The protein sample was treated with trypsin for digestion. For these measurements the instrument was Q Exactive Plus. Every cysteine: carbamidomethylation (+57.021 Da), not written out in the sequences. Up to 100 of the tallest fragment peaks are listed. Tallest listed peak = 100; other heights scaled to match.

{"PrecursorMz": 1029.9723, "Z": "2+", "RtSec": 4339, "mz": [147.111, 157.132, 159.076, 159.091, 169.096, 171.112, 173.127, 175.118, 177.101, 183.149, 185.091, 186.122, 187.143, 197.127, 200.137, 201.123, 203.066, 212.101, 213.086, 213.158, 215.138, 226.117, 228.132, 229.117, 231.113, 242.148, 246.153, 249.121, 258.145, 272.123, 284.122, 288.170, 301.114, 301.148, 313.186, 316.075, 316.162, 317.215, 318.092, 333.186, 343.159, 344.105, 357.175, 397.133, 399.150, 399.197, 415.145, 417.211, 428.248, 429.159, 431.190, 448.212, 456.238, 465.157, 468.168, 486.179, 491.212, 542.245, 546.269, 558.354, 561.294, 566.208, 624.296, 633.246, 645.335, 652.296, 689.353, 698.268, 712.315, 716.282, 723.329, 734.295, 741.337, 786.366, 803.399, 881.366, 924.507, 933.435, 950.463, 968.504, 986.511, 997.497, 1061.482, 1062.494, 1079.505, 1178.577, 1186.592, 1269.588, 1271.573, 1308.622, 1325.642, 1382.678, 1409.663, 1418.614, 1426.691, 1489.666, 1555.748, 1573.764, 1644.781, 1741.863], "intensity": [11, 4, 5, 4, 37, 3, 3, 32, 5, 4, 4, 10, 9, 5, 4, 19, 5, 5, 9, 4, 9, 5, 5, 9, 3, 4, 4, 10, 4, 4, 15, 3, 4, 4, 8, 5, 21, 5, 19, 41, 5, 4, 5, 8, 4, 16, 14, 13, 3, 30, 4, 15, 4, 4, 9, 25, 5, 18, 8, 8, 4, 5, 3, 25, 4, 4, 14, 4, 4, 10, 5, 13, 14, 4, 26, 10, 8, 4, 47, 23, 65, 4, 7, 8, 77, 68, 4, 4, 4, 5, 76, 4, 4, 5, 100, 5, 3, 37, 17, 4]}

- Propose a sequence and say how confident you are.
  - SDDPAFTFVEFNQLDSAR 0.99

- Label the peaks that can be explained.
  159.076 [internal-SA] | 169.096 [internal-PA] | 175.118 [y1] | 185.091 [internal-DP-CO] | 201.123 [internal-VE-CO] | 203.066 [b2] | 213.086 [internal-DP] | 229.117 [internal-VE] | 231.113 [internal-FT-H2O] | 242.148 [internal-QL] | 246.153 [y2] | 249.121 [internal-FT] | 284.122 [internal-DPA] | 316.162 [y3-NH3] | 318.092 [b3] | 333.186 [y3] | 357.175 [internal-QLD] | 397.133 [b4-H2O] | 399.150 [internal-DDPA] | 415.145 [b4] | 417.211 [internal-PAFT] | 431.190 [y4-NH3] | 448.212 [y4] | 468.168 [b5-H2O] | 486.179 [b5] | 561.294 [y5] | 633.246 [b6] | 689.353 [y6] | 716.282 [b7-H2O] | 734.295 [b7] | 786.366 [y7-NH3] | 803.399 [y7] | 881.366 [b8] | 933.435 [y8-NH3] | 950.463 [y8] | 1061.482 [y9-H2O] | 1062.494 [y9-NH3] | 1079.505 [y9] | 1178.577 [y10] | 1308.622 [y11-NH3] | 1325.642 [y11] | 1409.663 [y12-NH3] | 1426.691 [y12] | 1555.748 [y13-H2O] | 1573.764 [y13] | 1644.781 [y14] | 1741.863 [y15]

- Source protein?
  Uncharacterized protein (PHATR_10319, B5Y4R1), residues 321 to 338.